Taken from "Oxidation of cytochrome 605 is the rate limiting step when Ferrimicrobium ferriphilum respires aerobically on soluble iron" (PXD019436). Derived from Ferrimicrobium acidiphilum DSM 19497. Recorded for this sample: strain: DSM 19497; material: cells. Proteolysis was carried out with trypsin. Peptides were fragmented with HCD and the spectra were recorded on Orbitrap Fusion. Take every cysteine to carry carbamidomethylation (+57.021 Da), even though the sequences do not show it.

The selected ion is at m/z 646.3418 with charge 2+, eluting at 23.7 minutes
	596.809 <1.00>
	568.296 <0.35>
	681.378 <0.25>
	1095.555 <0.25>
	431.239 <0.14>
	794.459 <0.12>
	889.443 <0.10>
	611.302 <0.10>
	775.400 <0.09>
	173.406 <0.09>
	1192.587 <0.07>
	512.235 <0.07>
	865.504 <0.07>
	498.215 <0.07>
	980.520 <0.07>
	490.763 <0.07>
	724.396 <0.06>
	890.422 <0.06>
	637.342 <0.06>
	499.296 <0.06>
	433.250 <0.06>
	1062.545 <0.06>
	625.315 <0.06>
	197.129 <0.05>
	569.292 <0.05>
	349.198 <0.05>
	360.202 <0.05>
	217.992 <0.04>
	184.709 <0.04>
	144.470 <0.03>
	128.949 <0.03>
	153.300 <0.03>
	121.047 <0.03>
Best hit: VPDDALIHAQGR
Certainty: very high
Mods: none
Calculated mass: 1290.6680 Da
Mass error: +0.8 ppm
Backbone bonds with an ion: 9 of 11
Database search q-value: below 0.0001
Protein's organism: Ferrimicrobium acidiphilum
Observed mass: 1290.669 Da
Assigned peaks: b2 at 197.129; y3 at 360.202; y4 at 431.239; y8(2+) at 433.250; y9(2+) at 490.763; b5 at 498.215; internal PDDAL at 512.235; y5 at 568.296; y11(2+) at 596.809; b6 at 611.302; internal PDDALI at 625.315; prec-18(2+) at 637.342; y6 at 681.378; b7 at 724.396; y7 at 794.459; y8 at 865.504; y9 at 980.520; y10 at 1095.555; y11 at 1192.587